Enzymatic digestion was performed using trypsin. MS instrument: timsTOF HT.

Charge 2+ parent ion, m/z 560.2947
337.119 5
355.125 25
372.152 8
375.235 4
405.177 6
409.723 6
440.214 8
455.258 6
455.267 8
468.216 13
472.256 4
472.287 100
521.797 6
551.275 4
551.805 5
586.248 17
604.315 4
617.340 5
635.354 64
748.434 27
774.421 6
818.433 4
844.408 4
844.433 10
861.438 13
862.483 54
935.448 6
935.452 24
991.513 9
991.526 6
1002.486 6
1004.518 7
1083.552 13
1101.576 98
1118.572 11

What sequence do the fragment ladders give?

Precursor: m/z 560.2947; charge: 2+; neutral mass: 1118.575 Da.

y ions read from the C-terminal end; the starting point is water plus a proton (19.018):
y? 375.235: +356.217 = residues not identified by this step
y? 472.287: +97.052 = P
y? 635.354: +163.067 = Y
y? 748.434: +113.080 = L/I
y? 862.483: +114.049 = N
y? 991.526: +129.043 = E
The last y ion falls 128.06 short of MH+, which corresponds to Q

Sequence with mass gaps: QENLYP(356.217 Da). Any L could be I.

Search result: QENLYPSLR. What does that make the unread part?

Gap 356.217 -> SLR (356.217)
Total: 1118.572 Da calculated, 1118.575 Da from the precursor.

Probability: 99%
Fragment ions: b3-NH3 (355.125) | b3 (372.152) | y3 (375.235) | y4-NH3 (455.258) | b4-NH3 (468.216) | y4 (472.287) | y5-H2O (617.340) | y5 (635.354) | y6 (748.434) | y7 (862.483) | y8 (991.526)